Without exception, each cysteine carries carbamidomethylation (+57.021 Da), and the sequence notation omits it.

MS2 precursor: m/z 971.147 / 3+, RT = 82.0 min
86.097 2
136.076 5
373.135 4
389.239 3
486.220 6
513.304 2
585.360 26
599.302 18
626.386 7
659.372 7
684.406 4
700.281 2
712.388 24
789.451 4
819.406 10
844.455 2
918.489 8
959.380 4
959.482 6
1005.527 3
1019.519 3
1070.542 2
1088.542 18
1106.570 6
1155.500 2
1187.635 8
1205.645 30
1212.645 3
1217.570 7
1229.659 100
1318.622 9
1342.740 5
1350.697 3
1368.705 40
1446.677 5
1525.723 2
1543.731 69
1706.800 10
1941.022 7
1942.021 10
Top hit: KGDIVIYESTVYPGATEEDCVPVLEK
Certainty: 0.50
Alternative assignments: KGDLVIYESTVYPGATEEDCVPVLEK (prob. 0.50)
Annotated peaks for the leading candidate: 1543.731 y14, 1368.705 b12, 1205.645 b11, 585.360 y5, 1088.542 y9, 1706.800 y15, 1318.622 y11, 1187.635 b11-H2O, 918.489 b8, 626.386 b6, 1217.570 y10, 959.482 y8, 1106.570 b10, 136.076 immonium Y, 1446.677 y13, 789.451 b7, 389.239 y3, 1350.697 b12-H2O, 1005.527 b9, 513.304 b5, 844.455 y7, 1525.723 y14-H2O, 86.097 immonium L/I

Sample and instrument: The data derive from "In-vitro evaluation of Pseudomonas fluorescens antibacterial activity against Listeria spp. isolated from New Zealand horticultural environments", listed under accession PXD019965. Biological source: Pseudomonas fluorescens. Pseudomonas fluorescens isolates from an apple packhouse that inhibit Listeria on solid media were profiled by whole-cell lysate proteomics to compare secretion system proteins, especially the type VI secretion system, among strains. Four strains were analysed. The sample: material: cells; medium: BHI broth; time: 24 h growth; extract: whole-cell lysate, tryptic digest. Cleavage enzyme: trypsin. For these measurements the instrument was TripleTOF 6600.